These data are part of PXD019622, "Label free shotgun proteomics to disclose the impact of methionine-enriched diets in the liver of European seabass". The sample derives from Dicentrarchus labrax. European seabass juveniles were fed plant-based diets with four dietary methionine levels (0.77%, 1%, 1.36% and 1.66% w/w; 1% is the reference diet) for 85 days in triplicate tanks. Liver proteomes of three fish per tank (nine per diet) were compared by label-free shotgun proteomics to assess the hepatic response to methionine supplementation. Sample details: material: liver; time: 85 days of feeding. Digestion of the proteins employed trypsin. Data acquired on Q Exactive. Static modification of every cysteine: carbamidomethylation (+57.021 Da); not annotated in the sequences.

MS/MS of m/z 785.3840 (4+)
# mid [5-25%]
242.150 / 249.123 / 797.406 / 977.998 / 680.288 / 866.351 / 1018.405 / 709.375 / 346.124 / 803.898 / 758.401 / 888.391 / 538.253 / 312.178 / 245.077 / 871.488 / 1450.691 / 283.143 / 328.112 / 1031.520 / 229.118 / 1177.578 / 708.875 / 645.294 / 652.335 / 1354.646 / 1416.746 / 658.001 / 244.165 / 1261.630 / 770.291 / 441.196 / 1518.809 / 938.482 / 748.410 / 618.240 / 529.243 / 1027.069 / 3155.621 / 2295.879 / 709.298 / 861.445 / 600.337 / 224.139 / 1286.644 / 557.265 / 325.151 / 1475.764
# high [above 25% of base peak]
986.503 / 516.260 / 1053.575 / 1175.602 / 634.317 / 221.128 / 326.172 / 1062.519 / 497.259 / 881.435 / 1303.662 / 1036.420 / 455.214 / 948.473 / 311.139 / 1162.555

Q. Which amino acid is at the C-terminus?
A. The residue is arginine (R).

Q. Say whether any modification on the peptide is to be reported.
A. None.

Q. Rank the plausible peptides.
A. TFTTNDADTSIPIDETLQLNSNLHNAHR
Est. probability: 0.99
Also possible: nothing close

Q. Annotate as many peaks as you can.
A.
221.13,a2
229.12,internal ID
242.15,internal LQ
245.08,internal DE
249.12,b2
312.18,y2
326.17,internal PID
328.11,internal DET-H2O
346.12,internal DET
455.21,internal PIDE
497.26,y4
634.32,y5
652.34,y11++
658.00,y17+++
680.29,b6
708.88,y12++
709.38,y12++ isotope
861.45,y7
866.35,b8
881.44,y15++
948.47,y8
978.00,y17-NH3++
986.50,y17++
1036.42,b10-H2O
1062.52,y9
1175.60,y10
1286.64,y11-NH3
1303.66,y11
1416.75,y12

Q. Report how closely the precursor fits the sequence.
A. m/z (calc) = 785.3826; error = +1.8 ppm.